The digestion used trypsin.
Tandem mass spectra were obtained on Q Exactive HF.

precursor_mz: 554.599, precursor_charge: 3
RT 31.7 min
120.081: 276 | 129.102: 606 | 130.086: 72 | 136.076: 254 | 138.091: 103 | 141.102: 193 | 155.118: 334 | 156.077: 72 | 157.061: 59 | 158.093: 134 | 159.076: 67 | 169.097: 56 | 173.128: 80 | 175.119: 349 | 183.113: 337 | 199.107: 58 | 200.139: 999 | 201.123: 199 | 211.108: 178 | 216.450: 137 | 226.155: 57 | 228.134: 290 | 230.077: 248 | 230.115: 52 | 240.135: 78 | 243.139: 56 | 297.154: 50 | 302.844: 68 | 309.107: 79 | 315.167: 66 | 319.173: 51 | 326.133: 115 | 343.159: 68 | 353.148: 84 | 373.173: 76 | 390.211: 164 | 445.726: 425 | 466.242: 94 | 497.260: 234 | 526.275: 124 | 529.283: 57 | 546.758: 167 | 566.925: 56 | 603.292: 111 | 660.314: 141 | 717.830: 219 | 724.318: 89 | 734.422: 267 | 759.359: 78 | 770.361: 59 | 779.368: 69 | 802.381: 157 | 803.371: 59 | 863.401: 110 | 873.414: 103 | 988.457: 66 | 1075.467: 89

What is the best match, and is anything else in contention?
NLDNLSDAGSERASGR
Confidence: 99%

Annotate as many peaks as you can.
175.12 = y1, 319.17 = y3, 390.21 = y4, 445.73 = y9^2, 546.76 = y11^2, 603.29 = y12^2, 660.31 = y13^2, 717.83 = y14^2, 228.13 = b2, 343.16 = b3, 158.09 = y1-NH3, 529.28 = y5-NH3, 802.38 = y8-NH3, 873.41 = y9-NH3, 988.46 = y10-NH3, 1075.47 = y11-NH3, 211.11 = b2-NH3, 326.13 = b3-NH3, 200.14 = a2, 315.17 = a3, 159.08 = internal-AS, 173.13 = internal-LS-CO, 183.11 = internal-LS-H2O, 201.12 = internal-LS, 230.08 = internal-DN